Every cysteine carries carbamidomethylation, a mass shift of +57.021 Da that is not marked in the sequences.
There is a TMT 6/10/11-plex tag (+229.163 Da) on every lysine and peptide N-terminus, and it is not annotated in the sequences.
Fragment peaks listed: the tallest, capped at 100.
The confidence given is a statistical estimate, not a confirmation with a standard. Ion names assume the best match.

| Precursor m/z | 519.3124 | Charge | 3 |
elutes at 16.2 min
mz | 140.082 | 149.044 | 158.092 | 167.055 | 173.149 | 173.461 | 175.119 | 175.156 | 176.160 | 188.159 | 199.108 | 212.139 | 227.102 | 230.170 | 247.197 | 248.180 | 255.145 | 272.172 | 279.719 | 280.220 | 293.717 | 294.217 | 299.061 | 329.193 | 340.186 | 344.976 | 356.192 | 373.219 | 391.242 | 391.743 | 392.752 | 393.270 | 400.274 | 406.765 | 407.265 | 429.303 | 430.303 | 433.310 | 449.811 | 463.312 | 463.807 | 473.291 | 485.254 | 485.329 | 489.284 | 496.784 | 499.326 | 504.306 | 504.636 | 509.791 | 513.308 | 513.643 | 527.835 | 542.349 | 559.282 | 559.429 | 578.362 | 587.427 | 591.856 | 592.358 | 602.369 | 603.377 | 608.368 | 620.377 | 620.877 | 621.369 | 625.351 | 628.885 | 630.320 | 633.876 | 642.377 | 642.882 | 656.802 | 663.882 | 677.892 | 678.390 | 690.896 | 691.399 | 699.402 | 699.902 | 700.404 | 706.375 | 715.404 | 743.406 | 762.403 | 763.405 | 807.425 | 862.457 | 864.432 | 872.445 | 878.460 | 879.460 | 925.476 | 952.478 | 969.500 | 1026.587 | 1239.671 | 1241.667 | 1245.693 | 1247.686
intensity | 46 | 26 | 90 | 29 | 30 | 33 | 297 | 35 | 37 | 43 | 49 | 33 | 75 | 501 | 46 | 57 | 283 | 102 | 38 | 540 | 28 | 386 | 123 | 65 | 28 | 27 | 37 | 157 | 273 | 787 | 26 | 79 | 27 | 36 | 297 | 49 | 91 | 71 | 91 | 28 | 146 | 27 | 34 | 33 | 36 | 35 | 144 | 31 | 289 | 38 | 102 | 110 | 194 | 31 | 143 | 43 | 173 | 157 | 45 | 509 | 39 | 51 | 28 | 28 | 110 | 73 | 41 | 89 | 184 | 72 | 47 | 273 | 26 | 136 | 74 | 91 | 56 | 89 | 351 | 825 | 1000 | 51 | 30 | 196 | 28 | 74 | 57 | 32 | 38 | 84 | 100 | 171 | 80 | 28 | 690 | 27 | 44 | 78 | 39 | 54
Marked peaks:
158.09  y1-NH3
175.12  y1
230.17  whole tag
255.15  y2-NH3
272.17  y2
294.22  b1(2+)
340.19  internal-PEL
356.19  y3-NH3
373.22  y3
407.27  b3(2+)
463.81  b4(2+)
485.25  y9(2+)
499.33  b5(2+)
513.31  precursor-H2O(3+)
513.64  precursor-H2O(3+)+i
527.84  b6(2+)
559.28  y5
559.43  a1
587.43  b1
592.36  b7(2+)
630.32  y6
633.88  b8-H2O(2+)
642.88  b8(2+)
743.41  y7
872.45  y8
952.48  y9-NH3
969.50  y9
Best match: KPELAGETPR, 99%
Modifications: only the fixed ones
Formula: C63[13C]8H120N16[15N]2O20
Monoisotopic mass: 1554.9135 Da
Error: +1.2 ppm
Explained intensity: 41%
Bonds covered: 9 of 9
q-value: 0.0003

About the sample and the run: The sample is from Arabidopsis thaliana. Sample conditions: material: seedling. enzyme=trypsin. Instrument and fragmentation method: Q Exactive, HCD.